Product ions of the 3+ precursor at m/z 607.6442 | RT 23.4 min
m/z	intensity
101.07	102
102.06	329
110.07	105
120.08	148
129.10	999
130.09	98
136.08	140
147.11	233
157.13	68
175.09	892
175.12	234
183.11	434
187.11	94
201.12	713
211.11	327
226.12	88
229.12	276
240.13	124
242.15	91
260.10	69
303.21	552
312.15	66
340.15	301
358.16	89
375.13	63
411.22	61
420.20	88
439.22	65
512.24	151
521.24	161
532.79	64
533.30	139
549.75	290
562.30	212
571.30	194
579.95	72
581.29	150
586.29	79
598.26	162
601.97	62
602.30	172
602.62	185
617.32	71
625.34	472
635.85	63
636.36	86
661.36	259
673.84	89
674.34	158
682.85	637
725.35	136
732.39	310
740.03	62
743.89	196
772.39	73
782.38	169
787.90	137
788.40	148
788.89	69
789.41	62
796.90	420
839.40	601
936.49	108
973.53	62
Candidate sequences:
- EVEVDGQKFQGAGSNKK	0.99
Precursor error: +2.4 ppm; Intensity explained: 51%; Bonds covered: 9 of 16; Protein: Interleukin enhancer-binding factor 3 (ILF3, Q12906); Protein positions: 558-574; Order not shown by the fragments: E1-V2, G6-Q7, F9-Q10, G11-A12, G13-K16
Peak assignments:
101.07	102	imm(Q)
102.06	329	a1
110.07	105	n/a
120.08	148	imm(F)
129.10	999	y1-H2O
130.09	98	y1-NH3
136.08	140	n/a
147.11	233	y1
157.13	68	n/a
175.09	892	n/a
175.12	234	n/a
183.11	434	n/a
187.11	94	n/a
201.12	713	a2
211.11	327	b2-H2O
226.12	88	n/a
229.12	276	b2
240.13	124	n/a
242.15	91	n/a
260.10	69	n/a
303.21	552	n/a
312.15	66	n/a
340.15	301	b3-H2O
358.16	89	b3
375.13	63	n/a
411.22	61	n/a
420.20	88	n/a
439.22	65	b4-H2O
512.24	151	n/a
521.24	161	n/a
532.79	64	y10++
533.30	139	y5
549.75	290	n/a
562.30	212	n/a
571.30	194	n/a
579.95	72	n/a
581.29	150	n/a
586.29	79	n/a
598.26	162	n/a
601.97	62	p-NH3+++
602.30	172	n/a
602.62	185	n/a
617.32	71	n/a
625.34	472	y12++
635.85	63	n/a
636.36	86	n/a
661.36	259	y7
673.84	89	y13-H2O++
674.34	158	y13-NH3++
682.85	637	y13++
725.35	136	n/a
732.39	310	y14++
740.03	62	n/a
743.89	196	n/a
772.39	73	y8-NH3
782.38	169	n/a
787.90	137	y15-H2O++
788.40	148	y15-H2O++ 13C
788.89	69	n/a
789.41	62	n/a
796.90	420	y15++
839.40	601	n/a
936.49	108	y9
973.53	62	n/a

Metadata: The sample originates from Homo sapiens. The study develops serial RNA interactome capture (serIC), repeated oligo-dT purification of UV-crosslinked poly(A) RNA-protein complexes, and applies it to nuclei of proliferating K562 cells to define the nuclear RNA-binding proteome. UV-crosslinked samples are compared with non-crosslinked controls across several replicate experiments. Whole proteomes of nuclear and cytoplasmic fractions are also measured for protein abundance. Fragmentation was carried out by HCD.